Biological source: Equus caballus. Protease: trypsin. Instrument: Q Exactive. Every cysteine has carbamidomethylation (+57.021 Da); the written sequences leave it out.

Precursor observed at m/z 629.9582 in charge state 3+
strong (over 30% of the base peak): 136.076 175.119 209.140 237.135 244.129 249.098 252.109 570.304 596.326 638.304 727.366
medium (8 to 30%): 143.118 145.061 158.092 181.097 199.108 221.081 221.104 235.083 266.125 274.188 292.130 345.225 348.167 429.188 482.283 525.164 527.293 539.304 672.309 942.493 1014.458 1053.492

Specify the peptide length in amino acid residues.
Number of residues: 18.

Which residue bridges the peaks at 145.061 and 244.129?
The spacing of 99.068 matches valine (V), whose residue mass is 99.068.

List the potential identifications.
- SGVYQHVAGDM[+15.9949]MGGHAVR (confidence 0.95)

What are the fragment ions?
136.076 = imm Y; 145.061 = b2; 158.092 = y1-17; 175.119 = y1; 209.140 = internal HV-28; 237.135 = internal HV; 244.129 = b3; 252.109 = internal GGH; 266.125 = internal QH; 274.188 = y2; 292.130 = internal YQ; 345.225 = y3; 429.188 = y8-17^2+; 482.283 = y4; 539.304 = y5; 596.326 = y6; 672.309 = b6; 727.366 = y7; 1014.458 = b10; 1053.492 = y11-64

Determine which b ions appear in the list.
b2, b3, b6 and b10.

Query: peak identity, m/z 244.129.
The peak at m/z 244.129 is assigned to b3, which represents the first 3 residues (SGV), charge 1+.